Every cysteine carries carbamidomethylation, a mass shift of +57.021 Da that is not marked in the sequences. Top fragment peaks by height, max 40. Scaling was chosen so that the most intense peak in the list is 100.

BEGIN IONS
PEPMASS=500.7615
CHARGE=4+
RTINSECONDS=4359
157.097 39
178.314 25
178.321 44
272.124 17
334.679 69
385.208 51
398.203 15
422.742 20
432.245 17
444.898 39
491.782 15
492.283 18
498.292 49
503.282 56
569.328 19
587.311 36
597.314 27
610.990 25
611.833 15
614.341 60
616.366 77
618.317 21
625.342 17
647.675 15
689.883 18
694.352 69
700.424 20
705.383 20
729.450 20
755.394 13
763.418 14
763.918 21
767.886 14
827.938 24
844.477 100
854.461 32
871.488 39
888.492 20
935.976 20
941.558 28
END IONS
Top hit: VHVNFAPPITERFEDTK - 99%
Formula: C91H138N24O27
Calculated mass: 1999.0163 Da
Precursor mass error: +0.3 ppm
Matched intensity: 34%
Bond coverage: 9 of 16
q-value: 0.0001
Precursor neutral mass: 1999.017 Da
Order taken from the database: V1-N4, P8-E11, D15-T16
Fragment ions: 694.35 [z12^2] | 334.68 [b6^2] | 614.34 [c5] | 444.90 [y11^3] | 597.31 [b5] | 827.94 [c14^2] | 618.32 [y10^2] | 763.92 [c13^2+i] | 935.98 [c16^2] | 689.88 [c12^2] | 398.20 [y6^2] | 611.83 [c11^2] | 763.42 [c13^2] | 767.89 [z13^2]

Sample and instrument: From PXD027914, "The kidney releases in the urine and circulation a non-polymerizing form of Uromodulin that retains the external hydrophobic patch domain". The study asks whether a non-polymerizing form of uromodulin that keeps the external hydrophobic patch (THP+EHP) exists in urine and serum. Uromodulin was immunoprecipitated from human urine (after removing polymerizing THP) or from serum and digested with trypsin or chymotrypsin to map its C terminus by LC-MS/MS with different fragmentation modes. Experimental condition: organism: Homo sapiens; method: Orbitrap Fusion Lumos, trypsin digest, EThcD. Digest: trypsin. MS/MS fragmentation: EThcD.